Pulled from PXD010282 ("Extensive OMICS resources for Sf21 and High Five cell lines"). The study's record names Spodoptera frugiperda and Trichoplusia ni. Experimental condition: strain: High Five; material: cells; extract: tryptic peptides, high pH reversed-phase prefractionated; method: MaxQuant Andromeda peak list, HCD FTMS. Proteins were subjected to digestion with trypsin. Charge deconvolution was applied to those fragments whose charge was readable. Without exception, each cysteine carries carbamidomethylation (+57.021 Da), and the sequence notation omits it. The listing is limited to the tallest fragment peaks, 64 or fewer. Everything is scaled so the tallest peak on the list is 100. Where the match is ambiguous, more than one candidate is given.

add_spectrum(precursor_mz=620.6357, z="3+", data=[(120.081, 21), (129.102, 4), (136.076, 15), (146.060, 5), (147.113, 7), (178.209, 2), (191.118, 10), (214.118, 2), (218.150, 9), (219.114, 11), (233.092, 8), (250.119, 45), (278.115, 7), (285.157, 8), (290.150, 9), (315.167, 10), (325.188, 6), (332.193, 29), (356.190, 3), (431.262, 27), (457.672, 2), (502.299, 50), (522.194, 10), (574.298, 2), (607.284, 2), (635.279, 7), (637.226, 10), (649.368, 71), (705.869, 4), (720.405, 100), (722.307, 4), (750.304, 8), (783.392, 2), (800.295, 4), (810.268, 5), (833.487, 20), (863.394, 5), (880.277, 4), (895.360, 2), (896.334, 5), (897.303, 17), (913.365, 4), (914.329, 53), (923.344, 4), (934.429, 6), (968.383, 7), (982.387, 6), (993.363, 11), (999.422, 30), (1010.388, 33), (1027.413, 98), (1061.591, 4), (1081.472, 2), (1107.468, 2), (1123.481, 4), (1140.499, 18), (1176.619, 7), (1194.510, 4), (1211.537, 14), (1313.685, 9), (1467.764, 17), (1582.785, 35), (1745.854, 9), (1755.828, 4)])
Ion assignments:
m/z 147.113: y1+ +K
m/z 218.150: y2+ +A
m/z 332.193: y3+ +N
m/z 431.262: y4+ +V
m/z 502.299: y5+ +A
m/z 649.368: y6+ +F
m/z 325.188: y6++
m/z 720.405: y7+ +A
m/z 833.487: y8+ +I
m/z 1061.591: y10+ +DI
m/z 1176.619: y11+ +D
m/z 1313.685: y12+ +H
m/z 705.869: y13++ +P
m/z 1467.764: y14+ +G
m/z 1582.785: y15+ +D
m/z 1745.854: y16+ +Y
m/z 278.115: b2+ +NY
m/z 914.329: b8+
m/z 457.672: b8++
m/z 1027.413: b9+ +I
m/z 1140.499: b10+ +I
m/z 1211.537: b11+ +A
m/z 129.102: y1-H2O+
m/z 315.167: y3-NH3+
m/z 783.392: y15-NH3++
m/z 897.303: b8-NH3+
m/z 1010.388: b9-NH3+
m/z 1123.481: b10-NH3+
m/z 1194.510: b11-NH3+
m/z 250.119: a2+
m/z 999.422: a9+
m/z 191.118: int. AF-CO
m/z 214.118: int. VN
m/z 219.114: int. AF
m/z 285.157: int. AVN
m/z 290.150: int. AFA
m/z 120.081: F immonium
m/z 136.076: Y immonium
Likeliest peptide: NYDGPHDDIIAFAVNAK, 0.99
Modified residues: none | Monoisotopic mass: 1858.8850 Da | Cleavages seen: 16 of 16 | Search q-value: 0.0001 | Species: Trichoplusia ni